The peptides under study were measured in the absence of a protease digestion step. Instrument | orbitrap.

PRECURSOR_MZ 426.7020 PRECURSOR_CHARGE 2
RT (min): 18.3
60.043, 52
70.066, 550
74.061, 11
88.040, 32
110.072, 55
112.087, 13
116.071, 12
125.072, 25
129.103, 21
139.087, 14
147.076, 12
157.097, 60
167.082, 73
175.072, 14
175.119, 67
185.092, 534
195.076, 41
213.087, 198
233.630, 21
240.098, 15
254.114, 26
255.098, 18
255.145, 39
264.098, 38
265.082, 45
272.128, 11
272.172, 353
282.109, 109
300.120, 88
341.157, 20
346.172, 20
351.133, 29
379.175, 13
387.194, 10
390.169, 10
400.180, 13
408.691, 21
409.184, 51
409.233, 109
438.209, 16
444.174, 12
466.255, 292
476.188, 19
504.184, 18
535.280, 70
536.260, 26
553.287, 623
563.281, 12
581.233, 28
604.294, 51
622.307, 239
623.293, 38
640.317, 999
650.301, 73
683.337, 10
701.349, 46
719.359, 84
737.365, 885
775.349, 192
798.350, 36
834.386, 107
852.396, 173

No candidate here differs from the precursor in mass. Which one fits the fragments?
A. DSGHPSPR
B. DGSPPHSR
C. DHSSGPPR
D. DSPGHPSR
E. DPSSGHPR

E
Number of matched b and y ions: 4 for A, 2 for B, 4 for C, 4 for D and 12 for E.

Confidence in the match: 0.99
Matched peaks:
- 175.12: y1
- 272.17: y2
- 409.23: y3
- 466.26: y4
- 233.63: y4++
- 553.29: y5
- 640.32: y6
- 737.37: y7
- 213.09: b2
- 300.12: b3
- 444.17: b5
- 581.23: b6
- 255.15: y2-NH3
- 535.28: y5-H2O
- 536.26: y5-NH3
- 622.31: y6-H2O
- 623.29: y6-NH3
- 719.36: y7-H2O
- 195.08: b2-H2O
- 282.11: b3-H2O
- 88.04: a1
- 185.09: a2
- 272.13: a3
- 852.40: precursor
- 147.08: SS-CO internal
- 175.07: SS internal
- 379.18: SGHP internal
- 60.04: immonium S
- 70.07: immonium P
- 110.07: immonium H
- 112.09: immonium R-NH3